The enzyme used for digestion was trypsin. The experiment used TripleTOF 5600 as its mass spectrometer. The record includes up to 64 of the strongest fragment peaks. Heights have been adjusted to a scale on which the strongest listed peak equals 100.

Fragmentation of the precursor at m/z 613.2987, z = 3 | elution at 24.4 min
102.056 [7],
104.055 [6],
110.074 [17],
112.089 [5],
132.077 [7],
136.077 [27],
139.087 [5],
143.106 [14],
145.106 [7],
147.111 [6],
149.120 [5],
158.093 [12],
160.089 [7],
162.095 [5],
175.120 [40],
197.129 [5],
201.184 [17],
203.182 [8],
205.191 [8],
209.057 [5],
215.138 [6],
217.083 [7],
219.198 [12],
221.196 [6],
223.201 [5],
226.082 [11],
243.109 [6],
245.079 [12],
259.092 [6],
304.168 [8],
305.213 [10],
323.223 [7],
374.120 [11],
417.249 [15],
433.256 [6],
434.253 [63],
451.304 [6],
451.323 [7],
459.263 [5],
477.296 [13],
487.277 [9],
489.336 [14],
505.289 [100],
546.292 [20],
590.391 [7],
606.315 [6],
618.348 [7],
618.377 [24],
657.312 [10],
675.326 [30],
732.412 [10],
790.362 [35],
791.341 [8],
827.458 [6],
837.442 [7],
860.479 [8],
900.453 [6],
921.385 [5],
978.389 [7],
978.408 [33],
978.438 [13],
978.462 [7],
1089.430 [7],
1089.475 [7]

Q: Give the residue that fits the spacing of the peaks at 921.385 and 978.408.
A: Spacing 57.023 -> glycine (G), residue mass 57.021.

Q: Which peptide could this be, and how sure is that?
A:
- (+304.21)-EAINQGMDEELER, probability 99%

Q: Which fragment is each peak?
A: 175.120 y1, 417.249 y3, 546.292 y4, 675.326 y5, 790.362 y6, 921.385 y7, 978.408 y8, 434.253 b1, 505.289 b2, 618.377 b3, 732.412 b4, 860.479 b5, 158.093 y1-NH3, 657.312 y5-H2O, 487.277 b2-H2O, 477.296 a2, 590.391 a3, 243.109 internal NQ, 259.092 internal EE, 374.120 internal DEE, 102.056 imm. E, 104.055 imm. M, 305.213 intact tag

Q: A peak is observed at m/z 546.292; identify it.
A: The ion at m/z 546.292 is y4, corresponding to the last 4 residues (ELER), charge 1+.

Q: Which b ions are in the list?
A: b1, b2, b3, b4 and b5.